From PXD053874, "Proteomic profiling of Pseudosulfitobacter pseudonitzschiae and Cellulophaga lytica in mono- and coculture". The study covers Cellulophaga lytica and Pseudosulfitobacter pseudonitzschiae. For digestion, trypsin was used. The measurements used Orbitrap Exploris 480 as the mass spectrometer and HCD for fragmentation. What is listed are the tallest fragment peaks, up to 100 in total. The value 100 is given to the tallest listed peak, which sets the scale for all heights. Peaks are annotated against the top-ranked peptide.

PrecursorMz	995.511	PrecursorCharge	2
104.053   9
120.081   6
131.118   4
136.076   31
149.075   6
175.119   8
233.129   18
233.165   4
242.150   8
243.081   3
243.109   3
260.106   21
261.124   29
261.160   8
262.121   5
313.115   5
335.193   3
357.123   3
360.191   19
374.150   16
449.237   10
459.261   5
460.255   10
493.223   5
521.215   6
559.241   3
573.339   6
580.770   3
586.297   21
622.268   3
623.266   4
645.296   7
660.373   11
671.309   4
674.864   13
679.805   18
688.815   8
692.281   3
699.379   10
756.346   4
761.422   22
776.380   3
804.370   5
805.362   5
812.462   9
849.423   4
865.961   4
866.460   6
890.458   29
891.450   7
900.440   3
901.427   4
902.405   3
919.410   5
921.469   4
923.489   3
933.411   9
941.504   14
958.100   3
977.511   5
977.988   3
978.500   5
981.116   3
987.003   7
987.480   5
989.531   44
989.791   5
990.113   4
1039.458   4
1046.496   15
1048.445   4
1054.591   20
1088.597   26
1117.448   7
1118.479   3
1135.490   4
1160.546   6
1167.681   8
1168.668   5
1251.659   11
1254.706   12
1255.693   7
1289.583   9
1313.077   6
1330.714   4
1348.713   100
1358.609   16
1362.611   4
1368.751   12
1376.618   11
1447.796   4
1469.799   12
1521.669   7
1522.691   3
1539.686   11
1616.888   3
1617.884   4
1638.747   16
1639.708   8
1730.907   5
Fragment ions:
- 335.193: y(3) +TSK
- 449.237: y(4) +N
- 586.297: y(5) +H
- 699.379: y(6) +L
- 812.462: y(7) +L
- 941.504: y(8) +E
- 1054.591: y(9) +I
- 1167.681: y(10) +I
- 1254.706: y(11) +S
- 1368.751: y(12) +N
- 1469.799: y(13) +T
- 1616.888: y(14) +F
- 1730.907: y(15) +N
- 865.961: y(15)++
- 260.106: b(2) +MQ
- 374.150: b(3) +N
- 521.215: b(4) +F
- 622.268: b(5) +T
- 923.489: y(8)-H2O
- 921.469: y(16)-NH3++
- 243.081: b(2)-NH3
- 357.123: b(3)-NH3
- 919.410: b(8)-NH3
- 1160.546: b(10)-H2O
- 493.223: a(4)
- 987.003: precursor-NH3++
- 104.053: imm. M
- 120.081: imm. F
- 866.460: y(15)++ isotope
- 1617.884: y(14) isotope
Sequence: MQNFTNSIIELLHNTSK (prob. 99%)
Mods: none | Elemental formula: C86H140N24O28S | Explained intensity: 26% | Bonds covered: 13 of 16 | Species: Cellulophaga lytica | Measured neutral mass: 1989.007 Da
Probable co-eluting peptide: LQYFDHEINESYVPYVVETSIGLDR (3+, m/z 996.16): y(1) 175.119, b(2) 242.150, y(4) 460.255, y(5) 573.339, y(6) 660.373, y(7) 761.422, b(6) 804.370, y(8) 890.458, b(7) 933.411, y(9) 989.531, b(8) 1046.496, y(10) 1088.597, y(11) 1251.659, b(10) 1289.583, y(12) 1348.713, b(11) 1376.618, b(12) 1539.686, b(13) 1638.747